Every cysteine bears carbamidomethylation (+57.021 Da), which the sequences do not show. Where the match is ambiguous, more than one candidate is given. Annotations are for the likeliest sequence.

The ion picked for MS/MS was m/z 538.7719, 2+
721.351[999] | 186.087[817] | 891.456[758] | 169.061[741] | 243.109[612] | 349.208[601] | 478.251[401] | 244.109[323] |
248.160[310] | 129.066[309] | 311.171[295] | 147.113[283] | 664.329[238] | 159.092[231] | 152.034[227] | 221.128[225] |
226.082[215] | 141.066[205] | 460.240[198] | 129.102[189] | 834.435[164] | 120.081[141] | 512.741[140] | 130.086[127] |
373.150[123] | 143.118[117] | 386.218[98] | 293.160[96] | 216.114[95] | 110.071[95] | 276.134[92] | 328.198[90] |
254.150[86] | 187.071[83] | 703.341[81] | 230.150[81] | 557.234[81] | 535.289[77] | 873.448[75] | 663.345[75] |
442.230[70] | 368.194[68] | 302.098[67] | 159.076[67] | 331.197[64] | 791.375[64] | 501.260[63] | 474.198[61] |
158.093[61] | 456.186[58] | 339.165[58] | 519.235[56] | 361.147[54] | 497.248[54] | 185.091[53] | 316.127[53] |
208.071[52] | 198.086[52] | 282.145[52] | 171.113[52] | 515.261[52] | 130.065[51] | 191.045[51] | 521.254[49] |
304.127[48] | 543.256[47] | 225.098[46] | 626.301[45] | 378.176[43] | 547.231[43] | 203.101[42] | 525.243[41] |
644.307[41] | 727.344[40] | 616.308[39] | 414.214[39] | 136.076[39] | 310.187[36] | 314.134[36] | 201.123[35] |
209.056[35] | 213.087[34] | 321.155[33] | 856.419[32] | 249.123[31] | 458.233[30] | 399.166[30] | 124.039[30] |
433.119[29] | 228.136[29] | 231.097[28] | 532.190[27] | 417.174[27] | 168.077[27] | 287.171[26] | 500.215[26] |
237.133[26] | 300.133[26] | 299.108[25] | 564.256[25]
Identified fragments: 129.102 y(1)-H2O; 130.086 y(1)-NH3; 143.118 internal GL-CO; 147.113 y(1); 158.093 a(2); 159.092 imm(W); 168.077 b(2)-H2O; 169.061 b(2)-NH3; 171.113 internal GL; 185.091 internal TT-H2O; 186.087 b(2); 203.101 internal TT; 213.087 internal ET-H2O; 216.114 internal GW-CO; 225.098 b(3)-H2O; 226.082 b(3)-NH3; 228.136 internal GLG; 230.150 y(2)-H2O; 231.097 internal ET; 243.109 b(3); 244.109 internal GW; 248.160 y(2); 316.127 internal WE; 331.197 y(3)-H2O; 339.165 b(4)-NH3; 349.208 y(3); 373.150 internal GWE; 399.166 internal WET-H2O; 414.214 internal GLGW; 417.174 internal WET; 460.240 y(4)-H2O; 474.198 internal GWET; 478.251 y(4); 501.260 y(9)-H2O^2; 664.329 y(5); 703.341 y(6)-H2O; 721.351 y(6); 834.435 y(7); 873.448 y(8)-H2O; 891.456 y(8)
Peptide: GQGLGWETTK
Confidence in the match: secure, 99%
Molecular formula: C47H73N13O16
Error: -0.5 ppm

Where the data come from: The method of fragmentation was HCD. Origin: chemical peptide synthesis.